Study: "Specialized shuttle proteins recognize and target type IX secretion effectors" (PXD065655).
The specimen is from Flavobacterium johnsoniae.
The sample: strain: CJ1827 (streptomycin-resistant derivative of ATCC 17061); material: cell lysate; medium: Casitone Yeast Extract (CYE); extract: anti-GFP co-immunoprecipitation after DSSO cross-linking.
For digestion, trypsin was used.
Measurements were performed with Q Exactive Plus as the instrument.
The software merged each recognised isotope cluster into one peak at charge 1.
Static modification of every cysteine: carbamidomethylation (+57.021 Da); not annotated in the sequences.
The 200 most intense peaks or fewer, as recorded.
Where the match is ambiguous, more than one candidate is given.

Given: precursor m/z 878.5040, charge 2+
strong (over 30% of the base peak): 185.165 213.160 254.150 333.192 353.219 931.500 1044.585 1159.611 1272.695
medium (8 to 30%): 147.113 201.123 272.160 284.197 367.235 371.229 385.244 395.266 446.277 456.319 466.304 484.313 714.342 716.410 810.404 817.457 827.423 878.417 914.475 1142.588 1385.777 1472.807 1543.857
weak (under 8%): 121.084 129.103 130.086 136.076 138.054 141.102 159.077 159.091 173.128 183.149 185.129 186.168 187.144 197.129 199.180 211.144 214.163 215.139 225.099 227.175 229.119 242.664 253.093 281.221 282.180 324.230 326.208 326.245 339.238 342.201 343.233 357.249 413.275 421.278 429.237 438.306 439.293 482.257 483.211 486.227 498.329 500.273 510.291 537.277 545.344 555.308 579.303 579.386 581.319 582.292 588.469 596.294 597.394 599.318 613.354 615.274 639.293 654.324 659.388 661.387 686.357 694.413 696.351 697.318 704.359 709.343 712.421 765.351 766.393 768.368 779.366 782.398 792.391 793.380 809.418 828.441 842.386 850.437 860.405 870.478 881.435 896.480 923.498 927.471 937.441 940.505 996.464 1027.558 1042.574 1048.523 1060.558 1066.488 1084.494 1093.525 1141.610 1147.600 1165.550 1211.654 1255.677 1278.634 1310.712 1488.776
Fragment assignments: 129.103: y1-H2O; 130.086: y1-NH3; 147.113: y1; 159.077: internal AS; 159.091: imm(W); 173.128: internal SL-CO; 185.129: internal IA; 185.165: a2; 186.168: a2+i; 199.180: internal LI-CO; 201.123: internal SL; 213.160: b2; 214.163: b2+i; 227.175: internal LI; 229.119: internal ID; 254.150: internal IAS-H2O; 272.160: internal IAS; 284.197: b3; 333.192: y2; 342.201: internal LID; 343.233: a4; 353.219: b4-H2O; 371.229: b4; 385.244: internal IASL; 429.237: internal SLID; 446.277: y3; 456.319: a5; 466.304: b5-H2O; 484.313: b5; 545.344: y4; 579.386: b6-H2O; 597.394: b6; 659.388: y5; 694.413: b7-H2O; 712.421: b7; 716.410: y6; 817.457: y7; 914.475: y8-NH3; 931.500: y8; 1027.558: y9-NH3; 1044.585: y9; 1141.610: y10-H2O; 1142.588: y10-NH3; 1159.611: y10; 1211.654: b12; 1255.677: y11-NH3; 1272.695: y11; 1385.777: y12; 1472.807: y13; 1543.857: y14
Hits:
1. VIASLIDLNTGNVLWK | 99%
Modified residues: none
Molecular formula: C81H134N20O23
Share of listed intensity explained: 75%
Source protein: Outer membrane protein assembly factor BamB, contains PQQ-like beta-propeller repeat (SAMN05444388_103221, A0A1M5KWL2)
Taxon: Flavobacterium johnsoniae
Precursor neutral mass: 1754.993 Da